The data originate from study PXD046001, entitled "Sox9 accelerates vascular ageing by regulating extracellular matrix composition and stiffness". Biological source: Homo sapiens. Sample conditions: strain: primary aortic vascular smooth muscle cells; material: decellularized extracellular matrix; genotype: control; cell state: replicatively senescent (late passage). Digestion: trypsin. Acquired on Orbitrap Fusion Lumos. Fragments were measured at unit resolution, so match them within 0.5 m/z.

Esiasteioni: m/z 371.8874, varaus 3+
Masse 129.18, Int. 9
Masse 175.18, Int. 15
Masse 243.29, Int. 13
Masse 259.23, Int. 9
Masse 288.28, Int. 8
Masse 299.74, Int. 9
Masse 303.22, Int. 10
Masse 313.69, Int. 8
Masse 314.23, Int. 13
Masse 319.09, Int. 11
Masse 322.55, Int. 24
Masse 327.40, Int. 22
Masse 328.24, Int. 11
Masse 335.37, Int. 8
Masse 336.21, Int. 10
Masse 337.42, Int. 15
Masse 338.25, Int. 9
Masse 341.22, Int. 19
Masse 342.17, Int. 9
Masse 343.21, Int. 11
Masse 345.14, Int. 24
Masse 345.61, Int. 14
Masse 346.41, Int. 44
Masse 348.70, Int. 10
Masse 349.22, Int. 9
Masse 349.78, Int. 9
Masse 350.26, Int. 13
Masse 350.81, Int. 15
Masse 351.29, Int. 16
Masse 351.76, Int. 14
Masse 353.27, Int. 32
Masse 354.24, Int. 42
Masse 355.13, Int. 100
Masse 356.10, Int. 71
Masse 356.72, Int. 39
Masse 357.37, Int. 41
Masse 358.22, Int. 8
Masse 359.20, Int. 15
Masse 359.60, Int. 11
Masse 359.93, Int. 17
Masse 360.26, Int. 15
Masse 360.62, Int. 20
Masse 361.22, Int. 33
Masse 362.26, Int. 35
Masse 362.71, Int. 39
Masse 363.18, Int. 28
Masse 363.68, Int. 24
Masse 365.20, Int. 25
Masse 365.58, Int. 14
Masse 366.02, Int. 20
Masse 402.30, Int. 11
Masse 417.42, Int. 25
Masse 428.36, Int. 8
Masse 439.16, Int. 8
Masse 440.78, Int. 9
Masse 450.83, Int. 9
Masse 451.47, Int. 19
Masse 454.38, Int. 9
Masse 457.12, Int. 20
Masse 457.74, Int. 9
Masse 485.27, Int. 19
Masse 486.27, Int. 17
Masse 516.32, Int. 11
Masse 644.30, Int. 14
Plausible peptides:
#1 RTVQLNVQR (90%)
PTMs: none; Calculated mass: 1112.6414 Da; Precursor mass error: -1.0 ppm; Share of listed intensity explained: 10%; Cleavages seen: 5 of 8; Neutral mass: 1112.640 Da; Order not fixed by the main ion series: R1-Q4
Fragment ions:
| m/z | ion |
|---|---|
| 356.72 | b(6)++ |
| 485.27 | b(4) |
| 175.18 | y(1) |
| 243.29 | b(4)++ |
| 516.32 | y(4) |
| 402.30 | y(3) |
| 303.22 | y(2) |
| 299.74 | b(5)++ |